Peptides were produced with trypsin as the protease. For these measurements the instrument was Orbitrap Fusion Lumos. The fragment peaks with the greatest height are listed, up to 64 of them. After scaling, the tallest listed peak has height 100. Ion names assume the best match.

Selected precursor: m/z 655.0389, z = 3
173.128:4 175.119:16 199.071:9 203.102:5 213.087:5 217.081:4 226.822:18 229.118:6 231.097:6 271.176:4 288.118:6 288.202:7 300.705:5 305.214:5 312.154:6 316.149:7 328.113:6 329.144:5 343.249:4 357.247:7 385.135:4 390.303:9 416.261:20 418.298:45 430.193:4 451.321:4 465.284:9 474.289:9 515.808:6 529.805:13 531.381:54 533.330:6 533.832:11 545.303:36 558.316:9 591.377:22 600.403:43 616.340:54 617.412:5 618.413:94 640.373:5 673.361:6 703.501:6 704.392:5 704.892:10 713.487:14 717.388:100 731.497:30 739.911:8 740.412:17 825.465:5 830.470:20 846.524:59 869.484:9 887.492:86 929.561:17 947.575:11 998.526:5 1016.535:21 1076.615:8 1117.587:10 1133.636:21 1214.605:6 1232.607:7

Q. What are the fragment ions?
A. y6 717.388, b3 618.413, y8 887.492, b5 846.524, y5 616.340, b2 531.381, b1 418.298, b3-H2O 600.403, y4 545.303, b4 731.497, y9 1016.535, b8 1133.636, y7 830.470, y3 416.261, b6-H2O 929.561, y1 175.119, b4-H2O 713.487, b6 947.575, y10 1117.587, y8-H2O 869.484, a1 390.303, int DT-H2O 199.071, b7 1076.615, int SID 316.149, y11 1232.607, y2 288.202, int TE 231.097, int TEG 288.118, int ID 229.118, a4 703.501, y11-H2O 1214.605, cleaved tag 305.214, int AEQ 329.144, int TE-H2O 213.087, y9-H2O 998.526, int TE-CO 203.102, y2-NH3 271.176, int DT 217.081, int TAEQ 430.193

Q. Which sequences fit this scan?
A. (tmtpro)-ILSIDTEGLTAEQIR
Match probability: 0.99
Runners-up: none close

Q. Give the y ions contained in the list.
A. y1, y2, y3, y4, y5, y6, y7, y8, y9, y10 and y11.